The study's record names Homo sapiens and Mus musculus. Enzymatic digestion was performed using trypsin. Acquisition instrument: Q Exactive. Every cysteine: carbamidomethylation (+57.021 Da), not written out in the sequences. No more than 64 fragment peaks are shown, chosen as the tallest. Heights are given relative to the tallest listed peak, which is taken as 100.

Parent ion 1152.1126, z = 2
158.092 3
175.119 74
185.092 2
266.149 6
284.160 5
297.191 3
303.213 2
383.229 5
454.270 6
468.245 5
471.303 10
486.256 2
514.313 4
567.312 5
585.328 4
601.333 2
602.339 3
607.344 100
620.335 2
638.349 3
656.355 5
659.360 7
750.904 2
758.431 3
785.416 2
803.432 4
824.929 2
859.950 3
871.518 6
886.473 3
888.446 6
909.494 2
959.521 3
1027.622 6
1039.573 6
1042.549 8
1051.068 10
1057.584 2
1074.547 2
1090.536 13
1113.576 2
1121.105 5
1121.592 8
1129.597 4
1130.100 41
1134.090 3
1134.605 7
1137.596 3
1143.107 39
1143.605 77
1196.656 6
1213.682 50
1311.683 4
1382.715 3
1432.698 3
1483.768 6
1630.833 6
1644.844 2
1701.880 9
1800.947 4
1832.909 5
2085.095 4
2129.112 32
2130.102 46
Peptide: TTPSVVAFTADGERLVGMPAKR
Estimated confidence: 99%
Competing matches: none close
Mods: none; Calculated mass: 2302.2104 Da; Error: +0.1 ppm; Bonds covered: 14 of 21; Precursor neutral mass: 2302.211 Da; Order not shown by the fragments: P3-V5, T9-D11, G12-E13, P19-A20
Explained peaks:
y1: 175.119
y2: 303.213
y4: 471.303
y5: 602.339
y6: 659.360
y7: 758.431
y8: 871.518
y9: 1027.622
y11: 1213.682
y11++: 607.344
y14++: 750.904
y16++: 859.950
y17++: 909.494
y20++: 1051.068
b5: 486.256
b6: 585.328
b7: 656.355
b8: 803.432
b11: 1090.536
b14: 1432.698
b16: 1644.844
b17: 1701.880
b18: 1832.909
b21: 2129.112
y1-NH3: 158.092
y4-NH3: 454.270
y11-NH3: 1196.656
y12-NH3: 1311.683
y13-NH3: 1382.715
y14-NH3: 1483.768
y15-NH3: 1630.833
y17-NH3: 1800.947
y20-NH3++: 1042.549
b2-H2O: 185.092
b5-H2O: 468.245
b6-H2O: 567.312
b7-H2O: 638.349
b8-H2O: 785.416
b9-H2O: 886.473
p-H2O++: 1143.107
p-NH3++: 1143.605
PSV-H2O internal: 266.149
PSV internal: 284.160
PAK internal: 297.191
PSVV internal: 383.229
PSVVAF internal: 601.333
b21 M+1: 2130.102